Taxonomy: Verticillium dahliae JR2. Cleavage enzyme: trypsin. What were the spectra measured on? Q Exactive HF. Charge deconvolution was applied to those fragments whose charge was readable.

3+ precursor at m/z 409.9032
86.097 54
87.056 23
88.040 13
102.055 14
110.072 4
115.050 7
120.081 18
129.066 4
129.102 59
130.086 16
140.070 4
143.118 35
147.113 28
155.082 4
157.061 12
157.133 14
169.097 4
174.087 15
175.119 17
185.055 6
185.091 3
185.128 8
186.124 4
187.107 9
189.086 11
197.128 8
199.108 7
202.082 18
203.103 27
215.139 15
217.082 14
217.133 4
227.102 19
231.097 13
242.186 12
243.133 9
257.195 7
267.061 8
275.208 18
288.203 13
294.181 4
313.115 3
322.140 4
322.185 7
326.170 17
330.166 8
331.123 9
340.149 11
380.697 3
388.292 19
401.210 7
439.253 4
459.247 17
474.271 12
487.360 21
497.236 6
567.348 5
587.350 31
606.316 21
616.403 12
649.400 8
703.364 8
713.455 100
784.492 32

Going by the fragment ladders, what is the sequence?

From precursor m/z 409.9032 and charge 3+, the neutral mass comes to 1226.688 Da.

y ladder from the C-terminus, baseline water + proton = 19.018:
y1 147.113: +128.095 = K
y2 275.208: +128.095 = K
y3 388.292: +113.084 = L/I
y4 487.360: +99.068 = V
y5 616.403: +129.043 = E
y6 713.455: +97.052 = P
y7 784.492: +71.037 = A
Between the last y ion and the whole peptide (MH+): 443.20 = unidentified residues

b ladder, starting at 1.007 for a proton, read from the N-terminus:
b2 202.082: +201.075 = maybe N + S; order not shown
b3 331.123: +129.041 = E

The complement of y 784.492 lies 113.09 from b 331.123: L/I

Putting the steps together: (201.075 Da)ELAPEVLKK. This is not a full sequence. Any L could be I.

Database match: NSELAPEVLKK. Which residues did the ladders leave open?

201.075: NS, 201.075 by calculation
The whole peptide comes to 1226.687 Da, against 1226.688 measured.

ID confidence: 99%
Ions assigned: 86.10 is immonium L/I, 87.06 is a1, 102.06 is immonium E, 129.10 is y1-18, 130.09 is y1-17, 147.11 is y1, 157.13 is int(LA-28), 169.10 is int(AP), 174.09 is a2, 185.06 is b2-17, 185.13 is int(LA), 189.09 is int(SE-28), 199.11 is int(PE-28), 202.08 is b2, 215.14 is int(EL-28), 217.08 is int(SE), 227.10 is int(PE), 242.19 is int(LK), 243.13 is int(EL), 257.20 is y2-18, 275.21 is y2, 313.12 is b3-18, 326.17 is int(PEV), 330.17 is int(SEL), 331.12 is b3, 388.29 is y3, 439.25 is int(PEVL), 487.36 is y4, 497.24 is b5-18, 567.35 is int(PEVLK), 616.40 is y5, 713.46 is y6, 784.49 is y7